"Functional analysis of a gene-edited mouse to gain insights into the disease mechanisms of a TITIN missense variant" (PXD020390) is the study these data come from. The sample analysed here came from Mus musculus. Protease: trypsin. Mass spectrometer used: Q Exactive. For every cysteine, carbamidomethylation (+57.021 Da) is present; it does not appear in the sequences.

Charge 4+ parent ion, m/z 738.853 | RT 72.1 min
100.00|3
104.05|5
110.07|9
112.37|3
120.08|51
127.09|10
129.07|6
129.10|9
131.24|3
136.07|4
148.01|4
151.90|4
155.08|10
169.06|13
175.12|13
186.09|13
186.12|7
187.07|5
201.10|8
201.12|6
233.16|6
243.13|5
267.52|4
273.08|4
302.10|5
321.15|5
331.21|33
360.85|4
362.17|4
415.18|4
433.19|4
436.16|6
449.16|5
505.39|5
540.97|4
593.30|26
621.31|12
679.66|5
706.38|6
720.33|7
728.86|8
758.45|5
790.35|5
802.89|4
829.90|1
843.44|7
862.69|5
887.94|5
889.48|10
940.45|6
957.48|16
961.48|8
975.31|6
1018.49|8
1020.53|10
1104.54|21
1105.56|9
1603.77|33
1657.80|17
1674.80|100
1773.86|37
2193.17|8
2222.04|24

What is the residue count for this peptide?
The peptide is 26 residues long.

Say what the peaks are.
175.12 y1 +R; 331.21 y3 +GV; 593.30 y5 +FD; 706.38 y6 +I; 843.44 y7 +H; 957.48 y8 +N; 1104.54 y9 +F; 621.31 y10++ +H; 728.86 y12++ +TN; 1603.77 y13 +F; 1674.80 y14 +A; 1773.86 y15 +V; 1018.49 y17++ +DF; 2222.04 y19 +DA; 186.09 b2 +GQ; 940.45 y8-NH3; 720.33 y12-NH3++; 1657.80 y14-NH3; 169.06 b2-NH3; 127.09 internal GP-CO; 155.08 internal GP; 187.07 internal DA; 302.10 internal DAD; 362.17 internal DFV; 415.18 internal LDAD; 449.16 internal DADF; 104.05 Imm-M; 110.07 Imm-H; 120.08 Imm-F

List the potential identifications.
GQGPMFLDADFVAFTNHFNHIFDGVR
Chance of being right: 99%

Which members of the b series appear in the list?
b2.

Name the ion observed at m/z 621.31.
The ion observed at m/z 621.31 is y10++. It represents the last 10 residues (HFNHIFDGVR), charge 2+.

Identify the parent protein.
Dystrophin (Dmd, P11531), residues 903 to 928.